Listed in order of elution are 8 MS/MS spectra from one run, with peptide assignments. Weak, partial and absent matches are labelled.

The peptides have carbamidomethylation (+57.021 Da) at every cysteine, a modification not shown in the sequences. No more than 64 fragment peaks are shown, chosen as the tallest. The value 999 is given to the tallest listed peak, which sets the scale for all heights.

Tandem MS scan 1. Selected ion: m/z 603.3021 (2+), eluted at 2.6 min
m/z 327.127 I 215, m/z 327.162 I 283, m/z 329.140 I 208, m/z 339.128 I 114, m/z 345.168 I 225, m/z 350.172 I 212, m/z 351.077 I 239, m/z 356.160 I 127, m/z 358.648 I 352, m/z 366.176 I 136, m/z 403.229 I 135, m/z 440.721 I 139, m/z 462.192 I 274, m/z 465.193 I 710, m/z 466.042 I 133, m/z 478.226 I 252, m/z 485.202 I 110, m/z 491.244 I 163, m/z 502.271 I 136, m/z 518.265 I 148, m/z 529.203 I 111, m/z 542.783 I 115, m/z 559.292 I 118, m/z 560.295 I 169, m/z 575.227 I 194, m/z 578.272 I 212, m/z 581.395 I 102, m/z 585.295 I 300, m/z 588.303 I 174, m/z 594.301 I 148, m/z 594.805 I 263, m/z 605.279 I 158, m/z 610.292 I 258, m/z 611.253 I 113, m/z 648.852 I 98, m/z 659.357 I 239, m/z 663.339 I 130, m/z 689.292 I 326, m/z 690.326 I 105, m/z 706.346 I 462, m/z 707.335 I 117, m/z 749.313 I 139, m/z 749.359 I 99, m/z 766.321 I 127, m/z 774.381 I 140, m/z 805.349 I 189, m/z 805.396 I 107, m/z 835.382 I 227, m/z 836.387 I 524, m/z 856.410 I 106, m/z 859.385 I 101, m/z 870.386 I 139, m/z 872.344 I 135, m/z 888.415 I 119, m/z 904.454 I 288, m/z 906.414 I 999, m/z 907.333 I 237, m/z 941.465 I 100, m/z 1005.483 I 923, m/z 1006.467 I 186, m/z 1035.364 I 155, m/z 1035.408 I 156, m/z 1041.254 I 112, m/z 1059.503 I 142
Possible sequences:
1. TVVAEQSSAGEK [98%]
Neutral mass: 1204.590 Da
What each peak is: {"906.414": "y9", "1005.483": "y10", "706.346": "y7", "835.382": "y8", "578.272": "y6", "491.244": "y5", "594.301": "prec-H2O++", "1059.503": "b11", "888.415": "y9-H2O", "856.410": "b9-NH3"}

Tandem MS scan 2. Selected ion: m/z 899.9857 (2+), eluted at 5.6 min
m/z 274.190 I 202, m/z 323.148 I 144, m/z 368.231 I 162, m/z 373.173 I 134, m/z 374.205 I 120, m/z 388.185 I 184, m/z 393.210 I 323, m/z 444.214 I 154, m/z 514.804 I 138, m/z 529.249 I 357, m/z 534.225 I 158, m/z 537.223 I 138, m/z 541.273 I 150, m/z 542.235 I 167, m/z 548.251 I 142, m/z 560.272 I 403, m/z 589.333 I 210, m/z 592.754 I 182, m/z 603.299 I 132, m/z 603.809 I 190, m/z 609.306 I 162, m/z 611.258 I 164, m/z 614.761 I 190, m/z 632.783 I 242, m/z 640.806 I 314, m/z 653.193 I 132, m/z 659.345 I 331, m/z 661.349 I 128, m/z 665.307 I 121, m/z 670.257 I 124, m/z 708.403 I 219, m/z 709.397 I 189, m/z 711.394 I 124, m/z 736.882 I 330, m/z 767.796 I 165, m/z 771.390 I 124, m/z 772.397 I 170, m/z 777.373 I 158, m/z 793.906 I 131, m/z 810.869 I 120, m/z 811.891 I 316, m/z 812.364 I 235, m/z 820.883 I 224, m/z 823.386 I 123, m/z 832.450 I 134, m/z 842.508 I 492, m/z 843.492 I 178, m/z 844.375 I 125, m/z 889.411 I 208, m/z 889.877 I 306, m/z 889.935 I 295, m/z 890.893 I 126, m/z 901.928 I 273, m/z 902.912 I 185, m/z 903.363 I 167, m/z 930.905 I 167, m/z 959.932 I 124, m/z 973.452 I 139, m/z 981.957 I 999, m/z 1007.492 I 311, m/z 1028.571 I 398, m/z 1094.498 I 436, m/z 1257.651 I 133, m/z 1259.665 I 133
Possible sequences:
1. IVDSNNKPVSGVSIDVR [90%]
Neutral mass: 1797.957 Da
What each peak is: {"1028.571": "y10", "589.333": "y5", "274.190": "y2", "832.450": "y8", "793.906": "y15++", "771.390": "b7"}

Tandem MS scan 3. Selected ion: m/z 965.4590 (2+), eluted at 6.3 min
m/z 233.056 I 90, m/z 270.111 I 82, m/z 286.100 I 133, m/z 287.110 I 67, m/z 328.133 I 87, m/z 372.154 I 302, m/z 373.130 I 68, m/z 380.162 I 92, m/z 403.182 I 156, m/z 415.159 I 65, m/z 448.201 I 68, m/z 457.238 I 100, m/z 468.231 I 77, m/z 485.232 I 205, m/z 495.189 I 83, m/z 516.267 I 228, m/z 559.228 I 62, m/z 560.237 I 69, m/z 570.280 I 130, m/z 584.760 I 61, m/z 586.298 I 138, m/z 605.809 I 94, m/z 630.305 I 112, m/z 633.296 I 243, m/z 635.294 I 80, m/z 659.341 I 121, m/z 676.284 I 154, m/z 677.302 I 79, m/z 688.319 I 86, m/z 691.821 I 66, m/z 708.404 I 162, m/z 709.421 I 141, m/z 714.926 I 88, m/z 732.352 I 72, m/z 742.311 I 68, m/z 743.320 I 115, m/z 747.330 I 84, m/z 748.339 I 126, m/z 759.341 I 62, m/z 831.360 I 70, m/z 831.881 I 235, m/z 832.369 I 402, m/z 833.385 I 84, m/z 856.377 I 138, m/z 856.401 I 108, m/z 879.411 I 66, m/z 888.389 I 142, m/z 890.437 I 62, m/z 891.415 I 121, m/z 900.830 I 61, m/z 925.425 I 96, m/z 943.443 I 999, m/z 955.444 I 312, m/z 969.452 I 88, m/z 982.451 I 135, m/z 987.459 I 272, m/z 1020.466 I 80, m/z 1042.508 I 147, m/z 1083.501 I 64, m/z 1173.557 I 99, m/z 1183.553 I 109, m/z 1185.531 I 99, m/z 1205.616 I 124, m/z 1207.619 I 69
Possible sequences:
1. DTSVLNEEVPVADGNNEK [90%]
Neutral mass: 1928.903 Da
What each peak is: {"943.443": "y9", "987.459": "b9", "516.267": "b5", "403.182": "b4", "676.284": "y6", "1042.508": "y10", "888.389": "b8", "286.100": "b3-H2O", "630.305": "b6", "925.425": "y9-H2O", "969.452": "b9-H2O", "747.330": "y7", "373.130": "int NEE", "759.341": "b7"}

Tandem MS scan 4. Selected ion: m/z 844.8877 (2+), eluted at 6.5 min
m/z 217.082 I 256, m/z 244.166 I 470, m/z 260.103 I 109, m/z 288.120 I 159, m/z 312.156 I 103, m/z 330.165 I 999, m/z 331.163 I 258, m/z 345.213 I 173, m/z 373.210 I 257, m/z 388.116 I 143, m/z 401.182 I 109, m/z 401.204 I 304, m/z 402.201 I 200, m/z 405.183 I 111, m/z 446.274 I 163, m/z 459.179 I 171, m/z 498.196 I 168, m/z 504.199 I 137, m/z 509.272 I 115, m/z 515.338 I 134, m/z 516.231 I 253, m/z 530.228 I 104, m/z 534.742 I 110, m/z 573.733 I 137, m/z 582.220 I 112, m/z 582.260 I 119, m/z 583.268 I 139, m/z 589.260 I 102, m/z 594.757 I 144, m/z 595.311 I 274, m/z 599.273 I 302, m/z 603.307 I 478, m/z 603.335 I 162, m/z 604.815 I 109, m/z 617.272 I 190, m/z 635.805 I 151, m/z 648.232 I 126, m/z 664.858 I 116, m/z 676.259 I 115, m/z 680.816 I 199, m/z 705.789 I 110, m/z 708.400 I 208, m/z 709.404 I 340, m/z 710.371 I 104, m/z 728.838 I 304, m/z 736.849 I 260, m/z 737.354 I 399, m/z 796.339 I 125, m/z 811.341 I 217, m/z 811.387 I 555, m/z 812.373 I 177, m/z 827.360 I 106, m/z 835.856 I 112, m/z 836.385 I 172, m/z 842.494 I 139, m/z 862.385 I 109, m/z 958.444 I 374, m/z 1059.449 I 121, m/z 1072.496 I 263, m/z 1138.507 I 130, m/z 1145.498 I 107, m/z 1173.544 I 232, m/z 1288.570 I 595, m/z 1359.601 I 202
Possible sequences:
1. TDLADTNFDTSYTPK [99%]
Neutral mass: 1687.761 Da
What each peak is: {"330.165": "b3", "1288.570": "y11", "811.387": "y7", "244.166": "y2", "737.354": "y13++ 13C", "958.444": "y8", "401.204": "b4", "599.273": "b6-H2O", "595.311": "y5", "1072.496": "y9", "736.849": "y13++", "373.210": "a4", "217.082": "b2", "516.231": "b5", "1173.544": "y10", "1359.601": "y12", "617.272": "b6", "345.213": "y3", "836.385": "prec-NH3++", "288.120": "int ADT", "312.156": "b3-H2O"}

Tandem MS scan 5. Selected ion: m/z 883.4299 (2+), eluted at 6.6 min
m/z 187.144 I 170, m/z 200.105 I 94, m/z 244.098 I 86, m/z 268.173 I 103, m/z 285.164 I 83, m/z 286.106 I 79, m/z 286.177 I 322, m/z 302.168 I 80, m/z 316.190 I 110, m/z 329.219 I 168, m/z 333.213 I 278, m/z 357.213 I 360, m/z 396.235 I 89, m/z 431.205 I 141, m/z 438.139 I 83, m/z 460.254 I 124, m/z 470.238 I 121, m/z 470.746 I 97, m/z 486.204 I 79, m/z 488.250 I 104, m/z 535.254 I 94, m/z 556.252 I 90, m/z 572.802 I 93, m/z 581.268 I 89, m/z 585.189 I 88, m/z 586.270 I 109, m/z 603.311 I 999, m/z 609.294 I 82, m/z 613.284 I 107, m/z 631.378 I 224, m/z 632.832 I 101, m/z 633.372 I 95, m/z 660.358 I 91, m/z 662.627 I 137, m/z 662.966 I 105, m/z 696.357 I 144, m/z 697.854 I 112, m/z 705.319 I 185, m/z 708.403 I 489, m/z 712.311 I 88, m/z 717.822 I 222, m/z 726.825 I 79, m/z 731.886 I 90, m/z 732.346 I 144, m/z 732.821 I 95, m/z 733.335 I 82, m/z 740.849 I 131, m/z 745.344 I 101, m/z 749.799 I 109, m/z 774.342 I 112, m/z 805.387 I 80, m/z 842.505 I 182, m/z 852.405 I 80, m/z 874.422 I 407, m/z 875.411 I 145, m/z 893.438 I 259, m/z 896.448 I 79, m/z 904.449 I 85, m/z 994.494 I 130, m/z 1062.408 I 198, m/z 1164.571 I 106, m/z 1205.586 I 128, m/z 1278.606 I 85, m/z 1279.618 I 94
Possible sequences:
1. ATLAMDGNVDM[Oxidation]QGLSVK [90%]
Neutral mass: 1764.845 Da
What each peak is: {"874.422": "prec-H2O++", "357.213": "b4", "286.177": "b3", "333.213": "y3", "893.438": "y8", "631.378": "y6", "705.319": "y13++", "329.219": "a4", "740.849": "y14++", "470.238": "b5-H2O", "774.342": "b8", "316.190": "y3-NH3", "488.250": "b5", "1279.618": "y12 13C", "1278.606": "y12"}

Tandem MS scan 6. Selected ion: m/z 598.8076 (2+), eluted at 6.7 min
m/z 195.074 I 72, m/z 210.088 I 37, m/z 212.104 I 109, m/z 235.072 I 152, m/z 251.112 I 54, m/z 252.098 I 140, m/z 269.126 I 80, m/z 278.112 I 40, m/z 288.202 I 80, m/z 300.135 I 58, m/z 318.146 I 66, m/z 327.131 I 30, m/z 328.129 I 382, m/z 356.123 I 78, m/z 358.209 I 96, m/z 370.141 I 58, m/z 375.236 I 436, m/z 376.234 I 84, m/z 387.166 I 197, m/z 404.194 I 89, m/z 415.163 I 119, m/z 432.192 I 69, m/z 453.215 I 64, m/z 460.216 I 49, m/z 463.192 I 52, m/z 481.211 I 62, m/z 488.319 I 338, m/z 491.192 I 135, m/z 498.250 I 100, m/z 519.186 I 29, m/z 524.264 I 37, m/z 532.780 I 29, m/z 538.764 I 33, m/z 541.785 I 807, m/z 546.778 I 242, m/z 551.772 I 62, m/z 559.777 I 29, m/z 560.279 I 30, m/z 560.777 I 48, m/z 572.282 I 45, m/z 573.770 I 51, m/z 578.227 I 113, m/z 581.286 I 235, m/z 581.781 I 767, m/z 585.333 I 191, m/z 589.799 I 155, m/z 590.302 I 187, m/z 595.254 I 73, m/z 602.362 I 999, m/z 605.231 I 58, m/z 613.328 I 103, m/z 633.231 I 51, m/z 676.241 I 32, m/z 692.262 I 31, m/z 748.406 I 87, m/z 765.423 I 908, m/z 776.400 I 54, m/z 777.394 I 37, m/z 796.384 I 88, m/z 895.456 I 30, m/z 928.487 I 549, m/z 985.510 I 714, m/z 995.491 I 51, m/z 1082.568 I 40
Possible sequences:
1. NPGYYNLSLR [99%]
Neutral mass: 1195.601 Da
What each peak is: {"602.362": "y5", "765.423": "y6", "541.785": "y9++", "985.510": "y8", "928.487": "y7", "375.236": "y3", "488.319": "y4", "585.333": "y5-NH3", "590.302": "prec-NH3++", "589.799": "prec-H2O++", "252.098": "b3-NH3", "415.163": "b4-NH3", "578.227": "b5-NH3", "212.104": "b2", "358.209": "y3-NH3", "404.194": "a4", "748.406": "y6-NH3", "288.202": "y2", "269.126": "b3", "595.254": "b5", "195.074": "b2-NH3", "432.192": "b4", "318.146": "int PGY", "481.211": "int PGYY", "251.112": "b3-H2O", "278.112": "int YN", "1082.568": "y9", "692.262": "b6-NH3", "327.131": "int YY", "532.780": "y9-H2O++"}

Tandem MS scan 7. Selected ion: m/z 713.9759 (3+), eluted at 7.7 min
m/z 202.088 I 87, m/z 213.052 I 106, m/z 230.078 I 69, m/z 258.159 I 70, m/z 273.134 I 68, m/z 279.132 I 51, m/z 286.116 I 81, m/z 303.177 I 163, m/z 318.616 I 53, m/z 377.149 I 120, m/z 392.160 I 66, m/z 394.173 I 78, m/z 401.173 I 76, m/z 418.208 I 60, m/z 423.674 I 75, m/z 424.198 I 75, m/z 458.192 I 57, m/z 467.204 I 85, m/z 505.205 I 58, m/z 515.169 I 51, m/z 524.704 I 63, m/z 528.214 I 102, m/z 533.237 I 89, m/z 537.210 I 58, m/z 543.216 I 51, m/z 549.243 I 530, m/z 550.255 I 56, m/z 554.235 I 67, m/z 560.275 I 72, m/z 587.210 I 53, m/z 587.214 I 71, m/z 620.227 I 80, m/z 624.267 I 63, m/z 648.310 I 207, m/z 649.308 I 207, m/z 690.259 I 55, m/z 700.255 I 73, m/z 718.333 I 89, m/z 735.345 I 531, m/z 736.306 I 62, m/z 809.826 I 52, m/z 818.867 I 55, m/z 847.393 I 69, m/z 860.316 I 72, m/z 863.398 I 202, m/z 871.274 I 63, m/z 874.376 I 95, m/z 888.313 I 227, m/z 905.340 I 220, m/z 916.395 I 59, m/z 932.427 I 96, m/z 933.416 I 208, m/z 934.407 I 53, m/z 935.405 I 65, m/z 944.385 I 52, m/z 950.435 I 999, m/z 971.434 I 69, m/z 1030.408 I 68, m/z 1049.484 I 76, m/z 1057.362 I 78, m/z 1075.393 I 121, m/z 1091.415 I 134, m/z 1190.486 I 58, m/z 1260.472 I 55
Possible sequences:
1. DNFQDNGNWVSQSVMDQR [99%]
Neutral mass: 2138.906 Da
What each peak is: {"950.435": "y8", "735.345": "y6", "549.243": "y4", "888.313": "b8-NH3", "905.340": "b8", "933.416": "y8-NH3", "648.310": "y5", "863.398": "y7", "303.177": "y2", "1091.415": "b9", "377.149": "b3", "213.052": "b2-NH3", "932.427": "y8-H2O", "467.204": "y8-NH3++", "286.116": "int NGN", "620.227": "b5", "1049.484": "y9", "401.173": "y3-NH3", "230.078": "b2", "418.208": "y3", "505.205": "b4", "1190.486": "b10", "1260.472": "b11-NH3"}

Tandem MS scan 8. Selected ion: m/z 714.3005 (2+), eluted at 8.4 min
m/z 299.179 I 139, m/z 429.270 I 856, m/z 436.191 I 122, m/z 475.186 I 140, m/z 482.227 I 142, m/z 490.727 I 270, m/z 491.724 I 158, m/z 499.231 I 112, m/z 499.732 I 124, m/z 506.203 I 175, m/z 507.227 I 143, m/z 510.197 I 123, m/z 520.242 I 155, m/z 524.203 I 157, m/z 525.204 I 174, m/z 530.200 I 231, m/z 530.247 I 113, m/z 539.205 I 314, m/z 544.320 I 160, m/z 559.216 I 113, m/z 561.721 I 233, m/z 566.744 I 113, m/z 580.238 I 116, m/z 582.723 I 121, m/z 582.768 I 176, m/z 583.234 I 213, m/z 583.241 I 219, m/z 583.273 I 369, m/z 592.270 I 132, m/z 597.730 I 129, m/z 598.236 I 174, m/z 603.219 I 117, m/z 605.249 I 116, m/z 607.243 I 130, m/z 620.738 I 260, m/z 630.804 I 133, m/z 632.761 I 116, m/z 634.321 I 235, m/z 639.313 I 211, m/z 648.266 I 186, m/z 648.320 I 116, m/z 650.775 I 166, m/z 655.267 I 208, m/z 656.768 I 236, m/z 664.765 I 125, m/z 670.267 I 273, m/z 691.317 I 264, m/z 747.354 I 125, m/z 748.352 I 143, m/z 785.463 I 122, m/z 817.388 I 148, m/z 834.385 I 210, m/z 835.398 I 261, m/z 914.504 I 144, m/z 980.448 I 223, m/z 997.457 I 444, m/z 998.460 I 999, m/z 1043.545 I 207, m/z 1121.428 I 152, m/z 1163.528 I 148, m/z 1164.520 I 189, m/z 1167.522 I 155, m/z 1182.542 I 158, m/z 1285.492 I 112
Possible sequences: no reliable match
Neutral mass: 1426.586 Da

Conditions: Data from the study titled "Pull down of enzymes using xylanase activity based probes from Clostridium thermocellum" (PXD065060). Organism: Acetivibrio thermocellus DSM 2360. Sample details: strain: DSM 2360; material: secretome; medium: MTC medium with cellobiose. The sample was digested using trypsin. The mass spectrometer used for acquisition was timsTOF HT.